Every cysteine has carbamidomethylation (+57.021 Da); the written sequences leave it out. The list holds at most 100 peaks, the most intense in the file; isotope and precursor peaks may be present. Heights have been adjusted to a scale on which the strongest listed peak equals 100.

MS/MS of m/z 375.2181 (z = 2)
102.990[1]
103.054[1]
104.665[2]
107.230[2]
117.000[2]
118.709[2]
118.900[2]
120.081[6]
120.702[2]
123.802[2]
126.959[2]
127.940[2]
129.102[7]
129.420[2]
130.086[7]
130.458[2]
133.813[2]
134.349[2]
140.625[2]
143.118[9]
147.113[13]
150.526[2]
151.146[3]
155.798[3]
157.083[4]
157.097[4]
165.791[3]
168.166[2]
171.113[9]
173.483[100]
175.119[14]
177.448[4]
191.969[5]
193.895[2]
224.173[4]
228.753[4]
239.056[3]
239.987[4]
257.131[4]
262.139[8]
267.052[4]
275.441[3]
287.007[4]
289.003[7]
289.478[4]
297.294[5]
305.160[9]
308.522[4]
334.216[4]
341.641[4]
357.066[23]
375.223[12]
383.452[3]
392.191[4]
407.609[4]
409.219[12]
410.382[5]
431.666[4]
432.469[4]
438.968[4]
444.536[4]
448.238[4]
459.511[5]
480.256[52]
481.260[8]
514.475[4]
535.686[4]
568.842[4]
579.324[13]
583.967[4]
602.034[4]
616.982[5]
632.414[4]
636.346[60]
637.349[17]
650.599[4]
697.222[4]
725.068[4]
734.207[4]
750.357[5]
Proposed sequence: LGVASFR, very strong
Modifications: none | Error: -2.0 ppm | Matched intensity: 36% | Protein match: Uncharacterized protein (CHLRE_16g674000v5, A0A2K3CVI9) | Taxon: Chlamydomonas reinhardtii | Observed mass: 748.422 Da
Explained peaks: Imm-F at 120.081 | a2 at 143.118 | b2 at 171.113 | y1 at 175.119 | y2-NH3 at 305.160 | y3-NH3 at 392.191 | y3 at 409.219 | y4 at 480.256 | y4 isotope at 481.260 | y5 at 579.324 | y6 at 636.346 | y6 isotope at 637.349

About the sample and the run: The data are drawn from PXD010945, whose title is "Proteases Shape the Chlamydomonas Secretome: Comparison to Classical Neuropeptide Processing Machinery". The sample material stems from Chlamydomonas reinhardtii. Conditions of this sample: material: soluble secretome of mating gametes; extract: SDS-PAGE gel slice, tryptic digest. Digest: trypsin. The measurements used Orbitrap Fusion as the mass spectrometer and HCD for fragmentation.